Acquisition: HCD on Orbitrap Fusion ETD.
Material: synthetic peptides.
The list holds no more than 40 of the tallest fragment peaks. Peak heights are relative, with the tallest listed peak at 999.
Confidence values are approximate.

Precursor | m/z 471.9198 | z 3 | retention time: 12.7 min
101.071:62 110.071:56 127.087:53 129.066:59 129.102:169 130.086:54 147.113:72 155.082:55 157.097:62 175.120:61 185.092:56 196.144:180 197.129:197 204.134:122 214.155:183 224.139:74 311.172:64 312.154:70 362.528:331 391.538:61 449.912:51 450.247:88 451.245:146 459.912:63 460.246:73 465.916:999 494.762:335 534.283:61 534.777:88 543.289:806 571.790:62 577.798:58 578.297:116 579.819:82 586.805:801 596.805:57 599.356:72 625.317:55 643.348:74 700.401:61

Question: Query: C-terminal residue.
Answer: Lysine, K.

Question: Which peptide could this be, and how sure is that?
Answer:
  QISPSTRTPGGQGK (0.99)

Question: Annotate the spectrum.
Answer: 101.071 -> a1, 127.087 -> internal PG-CO, 129.102 -> y1-H2O, 130.086 -> y1-NH3, 147.113 -> y1, 155.082 -> internal PG, 157.097 -> internal SP-CO, 185.092 -> internal SP, 204.134 -> y2, 214.155 -> a2, 224.139 -> b2-H2O, 311.172 -> b3-H2O, 312.154 -> b3-NH3, 362.528 -> y11+++, 391.538 -> y12+++, 451.245 -> y9++, 465.916 -> precursor-H2O+++, 494.762 -> y10++, 534.283 -> y11-H2O++, 534.777 -> y11-NH3++, 543.289 -> y6, 577.798 -> y12-H2O++, 578.297 -> y12-NH3++, 586.805 -> y12++, 596.805 -> b12-H2O++, 625.317 -> b13-H2O++, 643.348 -> y13++